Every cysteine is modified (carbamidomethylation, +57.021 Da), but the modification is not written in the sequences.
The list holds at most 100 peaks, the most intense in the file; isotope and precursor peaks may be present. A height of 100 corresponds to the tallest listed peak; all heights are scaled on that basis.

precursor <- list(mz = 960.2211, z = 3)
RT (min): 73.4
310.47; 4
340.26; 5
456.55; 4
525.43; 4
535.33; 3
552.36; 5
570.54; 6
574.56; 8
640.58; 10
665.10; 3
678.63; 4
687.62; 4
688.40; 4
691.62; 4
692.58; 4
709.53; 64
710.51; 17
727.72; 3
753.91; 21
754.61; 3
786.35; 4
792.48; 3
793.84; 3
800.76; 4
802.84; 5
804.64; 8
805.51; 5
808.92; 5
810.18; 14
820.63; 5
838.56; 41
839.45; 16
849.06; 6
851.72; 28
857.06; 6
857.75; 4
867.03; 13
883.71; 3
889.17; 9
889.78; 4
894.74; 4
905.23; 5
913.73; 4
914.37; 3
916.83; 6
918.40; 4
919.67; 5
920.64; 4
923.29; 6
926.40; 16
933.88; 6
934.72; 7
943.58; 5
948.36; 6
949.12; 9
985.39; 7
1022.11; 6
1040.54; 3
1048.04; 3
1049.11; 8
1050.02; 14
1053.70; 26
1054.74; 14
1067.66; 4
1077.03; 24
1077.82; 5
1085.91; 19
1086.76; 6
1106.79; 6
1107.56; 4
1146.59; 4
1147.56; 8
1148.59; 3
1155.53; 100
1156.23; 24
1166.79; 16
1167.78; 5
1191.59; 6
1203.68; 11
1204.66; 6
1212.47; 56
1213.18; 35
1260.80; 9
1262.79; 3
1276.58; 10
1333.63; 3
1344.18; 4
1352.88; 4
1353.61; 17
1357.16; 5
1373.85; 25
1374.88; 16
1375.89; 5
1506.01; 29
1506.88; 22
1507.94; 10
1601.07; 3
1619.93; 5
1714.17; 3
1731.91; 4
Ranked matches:
1. LTLKNPDEHVILPEIISKEPLGPAVR: 99%
Modifications: none
Chemical formula: C131H220N34O38
Precursor error: +3.0 ppm
Intensity explained: 59%
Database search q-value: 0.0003
Protein match: Transporter substrate-binding domain-containing protein (GFL91_04860, A0A4R0BSL9)
Location: 206-231
Species: Rhizobium leguminosarum
Neutral mass: 2877.641 Da
Order not fixed by the main ion series: L1-T2, E8-V10, P13-E14, S17-K18, P20-V25
Peak assignments: 570.54 is b5, 640.58 is y12++, 687.62 is b12++, 709.53 is y7, 710.51 is y7 13C, 753.91 is y14++, 810.18 is y15++, 820.63 is y8-H2O, 838.56 is y8, 839.45 is y8 13C, 857.06 is b15++, 889.17 is y24+++, 913.73 is b16++, 1049.11 is y19++, 1053.70 is y10, 1054.74 is y10 13C, 1077.03 is b19-H2O++ or b19-NH3++, 1085.91 is b19++, 1106.79 is y20++, 1147.56 is b10, 1148.59 is b10 13C, 1155.53 is y21++, 1166.79 is y11, 1167.78 is y11 13C, 1212.47 is y22++, 1260.80 is b11, 1262.79 is y12-NH3, 1276.58 is y23++, 1352.88 is b25++, 1373.85 is b12, 1374.88 is b12 13C, 1506.01 is y14, 1506.88 is y14 13C

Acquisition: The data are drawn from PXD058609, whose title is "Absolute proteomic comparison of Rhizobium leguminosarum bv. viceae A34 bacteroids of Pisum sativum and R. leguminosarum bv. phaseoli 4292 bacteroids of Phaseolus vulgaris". Sample conditions: material: root nodule bacteroids. The digest was prepared with trypsin. Instrument: LTQ Orbitrap; fragmentation: CID. Fragment masses are of low resolution, good to about 0.5 m/z.